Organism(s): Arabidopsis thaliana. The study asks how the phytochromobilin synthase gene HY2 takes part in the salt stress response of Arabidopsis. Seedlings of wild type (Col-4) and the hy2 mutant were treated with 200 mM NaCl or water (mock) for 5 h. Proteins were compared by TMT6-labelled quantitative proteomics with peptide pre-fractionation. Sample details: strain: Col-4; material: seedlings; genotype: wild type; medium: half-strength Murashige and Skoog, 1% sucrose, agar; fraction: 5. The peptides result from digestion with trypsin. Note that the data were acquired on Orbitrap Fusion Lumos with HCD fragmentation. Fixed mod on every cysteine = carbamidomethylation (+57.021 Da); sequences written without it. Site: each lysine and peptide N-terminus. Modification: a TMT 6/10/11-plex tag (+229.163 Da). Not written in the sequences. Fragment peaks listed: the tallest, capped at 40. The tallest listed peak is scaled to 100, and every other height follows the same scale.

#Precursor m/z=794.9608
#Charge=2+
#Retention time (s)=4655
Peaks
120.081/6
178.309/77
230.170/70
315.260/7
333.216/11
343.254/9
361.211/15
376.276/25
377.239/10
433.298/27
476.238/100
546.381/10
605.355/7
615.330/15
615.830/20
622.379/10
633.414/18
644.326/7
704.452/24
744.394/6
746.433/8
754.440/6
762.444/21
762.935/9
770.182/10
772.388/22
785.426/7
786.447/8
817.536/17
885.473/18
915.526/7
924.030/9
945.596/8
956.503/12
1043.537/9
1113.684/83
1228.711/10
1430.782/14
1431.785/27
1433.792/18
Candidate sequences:
1. MDPAQLASLGK: 99%
PTMs: only the fixed ones
Matched intensity: 63%
Backbone bonds with an ion: 9 of 10
Neutral mass: 1587.907 Da
Residues the ladder does not order: P3-A4
Peaks accounted for: 230.17 (intact tag), 333.22 (a1), 361.21 (b1), 376.28 (y1), 433.30 (y2), 476.24 (b2), 546.38 (y3), 633.41 (y4), 644.33 (b4), 704.45 (y5), 744.39 (a5), 772.39 (b5), 786.45 (parent-NH3++), 817.54 (y6), 885.47 (b6), 945.60 (y7), 956.50 (b7), 1043.54 (b8), 1113.68 (y9), 1228.71 (y10)